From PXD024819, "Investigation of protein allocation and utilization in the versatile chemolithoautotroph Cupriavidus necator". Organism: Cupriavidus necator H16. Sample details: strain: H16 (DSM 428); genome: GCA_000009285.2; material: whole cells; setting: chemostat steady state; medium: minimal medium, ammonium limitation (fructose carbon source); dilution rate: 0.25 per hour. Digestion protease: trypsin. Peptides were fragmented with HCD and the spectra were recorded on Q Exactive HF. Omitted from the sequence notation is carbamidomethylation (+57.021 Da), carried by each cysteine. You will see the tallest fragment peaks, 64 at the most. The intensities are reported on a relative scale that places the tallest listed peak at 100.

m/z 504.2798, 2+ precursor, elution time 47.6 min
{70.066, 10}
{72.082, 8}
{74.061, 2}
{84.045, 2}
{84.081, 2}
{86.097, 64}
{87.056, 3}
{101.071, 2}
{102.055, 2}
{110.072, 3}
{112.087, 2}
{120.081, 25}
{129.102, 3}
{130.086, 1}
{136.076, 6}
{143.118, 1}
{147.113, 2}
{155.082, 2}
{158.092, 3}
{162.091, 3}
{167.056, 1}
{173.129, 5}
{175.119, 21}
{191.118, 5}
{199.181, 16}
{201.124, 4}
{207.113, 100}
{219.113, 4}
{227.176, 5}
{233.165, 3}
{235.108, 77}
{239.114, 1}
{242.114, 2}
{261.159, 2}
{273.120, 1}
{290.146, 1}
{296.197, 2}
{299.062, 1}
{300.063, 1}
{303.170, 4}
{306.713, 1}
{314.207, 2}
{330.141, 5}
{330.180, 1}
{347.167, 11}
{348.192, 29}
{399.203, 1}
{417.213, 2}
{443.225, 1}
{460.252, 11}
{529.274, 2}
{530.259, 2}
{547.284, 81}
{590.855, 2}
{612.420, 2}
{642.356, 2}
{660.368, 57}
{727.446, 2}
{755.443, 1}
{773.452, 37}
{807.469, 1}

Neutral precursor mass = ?
1006.545 Da; that is (m/z − 1.00728) times 2.

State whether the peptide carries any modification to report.
None.

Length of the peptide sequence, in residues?
It contains 9 residues.

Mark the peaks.
175.119 -> y1 +R | 290.146 -> y2 +D | 347.167 -> y3 +G | 460.252 -> y4 +I | 547.284 -> y5 +S | 660.368 -> y6 +I | 773.452 -> y7 +L | 235.108 -> b2 +SF | 348.192 -> b3 +L | 158.092 -> y1-NH3 | 273.120 -> y2-NH3 | 330.141 -> y3-NH3 | 443.225 -> y4-NH3 | 529.274 -> y5-H2O | 530.259 -> y5-NH3 | 642.356 -> y6-H2O | 755.443 -> y7-H2O | 330.180 -> b3-H2O | 207.113 -> a2 | 173.129 -> int. IS-CO | 199.181 -> int. LI-CO | 201.124 -> int. IS | 227.176 -> int. LI | 233.165 -> int. FL-CO | 261.159 -> int. FL | 296.197 -> int. LIS-H2O | 314.207 -> int. LIS | 86.097 -> immonium L/I | 112.087 -> immonium R-NH3 | 120.081 -> immonium F

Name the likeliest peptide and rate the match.
SFLISIGDR
Chance of being right: 99%

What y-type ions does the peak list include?
y1, y2, y3, y4, y5, y6 and y7.